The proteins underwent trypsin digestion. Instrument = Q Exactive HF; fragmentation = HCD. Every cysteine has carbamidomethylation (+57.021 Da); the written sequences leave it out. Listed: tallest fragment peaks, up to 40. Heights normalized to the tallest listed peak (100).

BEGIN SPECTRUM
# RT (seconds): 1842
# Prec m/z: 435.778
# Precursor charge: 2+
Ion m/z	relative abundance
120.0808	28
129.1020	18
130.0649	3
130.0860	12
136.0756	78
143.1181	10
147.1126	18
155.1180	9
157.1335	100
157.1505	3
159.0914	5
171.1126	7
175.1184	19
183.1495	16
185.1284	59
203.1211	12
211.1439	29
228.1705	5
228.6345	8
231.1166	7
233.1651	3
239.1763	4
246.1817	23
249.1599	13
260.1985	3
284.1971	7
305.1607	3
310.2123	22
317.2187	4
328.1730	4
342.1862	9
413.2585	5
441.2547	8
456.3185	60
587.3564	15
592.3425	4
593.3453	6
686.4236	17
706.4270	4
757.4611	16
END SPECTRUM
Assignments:
| m/z | ion |
|---|---|
| 157.1335 | a2 |
| 456.3185 | y4 |
| 185.1284 | b2 |
| 211.1439 | internal-PL |
| 246.1817 | y2 |
| 310.2123 | internal-PLV |
| 129.1020 | y1-H2O |
| 147.1126 | y1 |
| 686.4236 | y6 |
| 183.1495 | internal-PL-CO |
| 757.4611 | y7 |
| 587.3564 | y5 |
| 203.1211 | internal-VM-CO |
| 130.0860 | y1-NH3 |
| 143.1181 | internal-AV-CO |
| 342.1862 | internal-MPL |
| 441.2547 | internal-VMPL |
| 231.1166 | internal-VM |
| 171.1126 | internal-AV |
| 284.1971 | b3 |
| 228.1705 | y2-H2O |
| 706.4270 | b7-H2O |
Best hit: LAVMPLVK
Confidence in the match: firm
Elemental formula: C41H75N9O9S
Matched intensity: 70%
Bonds covered: 6 of 7
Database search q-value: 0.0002
Observed mass: 869.541 Da
Order not shown by the fragments: P5-L6